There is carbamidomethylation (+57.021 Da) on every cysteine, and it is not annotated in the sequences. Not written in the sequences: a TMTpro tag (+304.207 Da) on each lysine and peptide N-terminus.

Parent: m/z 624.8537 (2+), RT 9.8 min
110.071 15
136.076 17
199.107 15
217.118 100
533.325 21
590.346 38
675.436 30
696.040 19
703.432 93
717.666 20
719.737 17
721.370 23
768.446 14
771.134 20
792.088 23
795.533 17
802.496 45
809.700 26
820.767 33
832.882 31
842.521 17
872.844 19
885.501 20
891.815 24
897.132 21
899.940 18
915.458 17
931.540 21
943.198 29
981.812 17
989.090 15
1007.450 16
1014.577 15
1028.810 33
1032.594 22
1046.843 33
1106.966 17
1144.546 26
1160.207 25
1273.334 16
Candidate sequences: {"LDGLVETPT": "almost certain"}
Intensity explained: 39%
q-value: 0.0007
Protein's organism: Homo sapiens
Measured neutral mass: 1247.693 Da
Interpreted peaks: y2-H2O at 199.107, y2 at 217.118, b2 at 533.325, b3 at 590.346, a4 at 675.436, b4 at 703.432, b5 at 802.496, b6 at 931.540, b7-H2O at 1014.577, b7 at 1032.594

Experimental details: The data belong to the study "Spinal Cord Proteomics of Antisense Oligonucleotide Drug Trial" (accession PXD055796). Sample species: Homo sapiens. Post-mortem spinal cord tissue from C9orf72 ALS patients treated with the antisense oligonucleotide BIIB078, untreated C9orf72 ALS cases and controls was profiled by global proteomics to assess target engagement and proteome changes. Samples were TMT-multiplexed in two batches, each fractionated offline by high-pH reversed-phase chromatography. Experimental condition: run type: fraction series; material: spinal cord tissue; extract: high-pH reversed-phase peptide fraction; fraction: 62. The protein sample was treated with trypsin for digestion. Fragmentation: HCD; instrument: Orbitrap Astral.